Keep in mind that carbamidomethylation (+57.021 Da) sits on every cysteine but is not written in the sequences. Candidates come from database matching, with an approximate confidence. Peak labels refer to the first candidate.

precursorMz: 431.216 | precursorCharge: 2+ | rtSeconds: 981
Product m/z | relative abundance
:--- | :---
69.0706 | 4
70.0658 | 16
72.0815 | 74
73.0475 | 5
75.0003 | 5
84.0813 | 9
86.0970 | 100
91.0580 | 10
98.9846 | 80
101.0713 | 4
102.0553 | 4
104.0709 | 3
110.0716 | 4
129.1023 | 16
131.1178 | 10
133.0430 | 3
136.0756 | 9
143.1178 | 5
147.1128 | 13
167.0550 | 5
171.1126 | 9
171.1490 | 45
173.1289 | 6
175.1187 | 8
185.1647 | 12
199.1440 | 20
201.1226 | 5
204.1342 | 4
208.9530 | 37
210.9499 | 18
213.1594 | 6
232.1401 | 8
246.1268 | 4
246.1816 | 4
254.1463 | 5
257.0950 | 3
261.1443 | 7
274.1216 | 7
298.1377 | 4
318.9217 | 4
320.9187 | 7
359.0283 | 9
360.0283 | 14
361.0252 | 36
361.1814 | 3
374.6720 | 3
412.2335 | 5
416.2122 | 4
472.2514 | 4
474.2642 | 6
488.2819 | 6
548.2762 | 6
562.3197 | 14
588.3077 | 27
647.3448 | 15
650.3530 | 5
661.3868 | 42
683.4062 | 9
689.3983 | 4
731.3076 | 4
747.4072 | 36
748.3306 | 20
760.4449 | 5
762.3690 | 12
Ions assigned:
175.1187: y1 +R
232.1401: y2 +G
361.1814: y3 +E
474.2642: y4 +L
588.3077: y5 +N
748.3306: y6 +C
374.6720: y6(2+)
274.1216: b2 +IC
731.3076: y6-NH3
246.1268: a2
86.0970: immonium L/I
102.0553: immonium E
133.0430: immonium C(cam)
Candidate sequences:
#1 ICNLEGR (very strong)
Modifications: only the fixed ones | Formula: C34H60N12O12S | Calculated mass: 860.4174 Da | Share of listed intensity explained: 22% | Bond coverage: 6 of 6 | Order taken from the database: none

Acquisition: The enzyme used for digestion was trypsin. Measurements were performed with Q Exactive Plus as the instrument.